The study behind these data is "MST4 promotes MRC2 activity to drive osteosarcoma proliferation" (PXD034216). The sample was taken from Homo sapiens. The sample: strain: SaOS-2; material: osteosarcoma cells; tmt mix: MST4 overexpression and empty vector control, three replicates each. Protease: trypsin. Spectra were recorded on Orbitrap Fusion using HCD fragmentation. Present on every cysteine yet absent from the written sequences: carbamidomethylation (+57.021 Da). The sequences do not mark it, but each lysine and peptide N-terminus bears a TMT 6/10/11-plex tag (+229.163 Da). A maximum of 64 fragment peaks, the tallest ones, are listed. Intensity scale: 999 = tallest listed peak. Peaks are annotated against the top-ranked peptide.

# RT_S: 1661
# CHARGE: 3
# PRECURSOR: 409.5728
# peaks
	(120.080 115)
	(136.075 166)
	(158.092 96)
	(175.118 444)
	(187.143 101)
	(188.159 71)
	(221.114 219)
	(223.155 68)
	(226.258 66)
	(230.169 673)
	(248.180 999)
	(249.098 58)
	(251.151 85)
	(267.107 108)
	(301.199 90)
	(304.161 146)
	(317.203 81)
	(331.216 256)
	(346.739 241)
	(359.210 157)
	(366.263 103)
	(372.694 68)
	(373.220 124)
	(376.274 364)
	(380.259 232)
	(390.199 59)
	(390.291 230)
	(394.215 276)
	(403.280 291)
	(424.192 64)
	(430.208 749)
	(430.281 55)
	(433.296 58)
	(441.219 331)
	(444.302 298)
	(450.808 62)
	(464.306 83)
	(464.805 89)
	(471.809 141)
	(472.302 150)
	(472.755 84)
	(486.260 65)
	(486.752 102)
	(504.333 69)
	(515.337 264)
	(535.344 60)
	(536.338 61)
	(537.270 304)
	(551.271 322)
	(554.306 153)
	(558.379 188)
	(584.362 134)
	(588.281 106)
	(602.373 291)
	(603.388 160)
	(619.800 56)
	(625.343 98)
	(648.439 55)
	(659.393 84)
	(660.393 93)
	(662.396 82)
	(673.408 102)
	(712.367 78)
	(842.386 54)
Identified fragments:
- y1, 175.118
- y2, 304.161
- y3, 441.219
- y3++, 221.114
- y4, 554.306
- y5, 625.343
- y6, 712.367
- b1, 331.216
- b2, 444.302
- b3, 515.337
- b4, 602.373
- b5, 673.408
- y1-NH3, 158.092
- y3-NH3, 424.192
- y4-NH3, 537.270
- b4-H2O, 584.362
- whole tag, 230.169
Peptide matches:
- TLASALHER, probability 0.99
Formula: C50[13C]4H92N15[15N]O16; Precursor error: -1.3 ppm; Bonds covered: 8 of 8; Source protein: 2-hydroxyacylsphingosine 1-beta-galactosyltransferase (UGT8, Q16880); Order not fixed by the main ion series: none